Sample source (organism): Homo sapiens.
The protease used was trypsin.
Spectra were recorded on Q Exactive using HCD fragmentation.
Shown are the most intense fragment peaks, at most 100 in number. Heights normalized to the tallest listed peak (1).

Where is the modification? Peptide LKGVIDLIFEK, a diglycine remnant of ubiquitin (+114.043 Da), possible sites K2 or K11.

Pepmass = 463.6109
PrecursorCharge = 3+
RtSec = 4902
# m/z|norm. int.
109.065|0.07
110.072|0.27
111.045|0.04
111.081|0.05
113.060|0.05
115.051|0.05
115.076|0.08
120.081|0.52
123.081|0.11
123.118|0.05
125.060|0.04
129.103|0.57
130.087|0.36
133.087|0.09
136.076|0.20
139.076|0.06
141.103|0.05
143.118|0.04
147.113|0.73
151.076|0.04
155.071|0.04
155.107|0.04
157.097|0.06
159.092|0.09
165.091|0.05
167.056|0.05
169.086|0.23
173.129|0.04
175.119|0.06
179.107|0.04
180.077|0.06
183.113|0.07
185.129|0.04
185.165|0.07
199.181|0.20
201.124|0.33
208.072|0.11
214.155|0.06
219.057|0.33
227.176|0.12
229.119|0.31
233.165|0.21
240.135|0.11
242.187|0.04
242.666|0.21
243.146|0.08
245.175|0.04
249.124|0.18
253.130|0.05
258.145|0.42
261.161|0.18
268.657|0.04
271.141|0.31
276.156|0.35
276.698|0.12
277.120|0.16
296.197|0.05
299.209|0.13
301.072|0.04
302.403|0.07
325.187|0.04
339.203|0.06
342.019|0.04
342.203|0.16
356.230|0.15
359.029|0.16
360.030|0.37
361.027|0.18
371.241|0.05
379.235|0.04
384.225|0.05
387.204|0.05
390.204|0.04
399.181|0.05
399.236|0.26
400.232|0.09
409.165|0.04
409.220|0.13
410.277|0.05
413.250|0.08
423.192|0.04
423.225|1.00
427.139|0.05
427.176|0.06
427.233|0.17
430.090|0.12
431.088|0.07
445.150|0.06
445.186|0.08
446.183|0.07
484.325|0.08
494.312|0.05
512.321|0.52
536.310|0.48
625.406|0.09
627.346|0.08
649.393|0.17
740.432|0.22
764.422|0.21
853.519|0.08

Site: K2. Peptide: LK(gg)GVIDLIFEK. Take y1 at 147.113, y3 at 423.225 and b4 at 512.321: this evidence fits K2 and not K11.

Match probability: 0.99
Fragment matches:
y3	423.23
y1	147.11
y1-H2O	129.10
b4	512.32
immonium F	120.08
y4	536.31
y2-H2O	258.15
y1-NH3	130.09
y2	276.16
K(gg)GV internal	399.24
b6	740.43
y6	764.42
y5	649.39
IDL internal	342.20
b2	356.23
b5	625.41
b7	853.52
a4	484.33
b3	413.25
b2-NH3	339.20
b4-H2O	494.31
y4++	268.66
IFE internal	390.20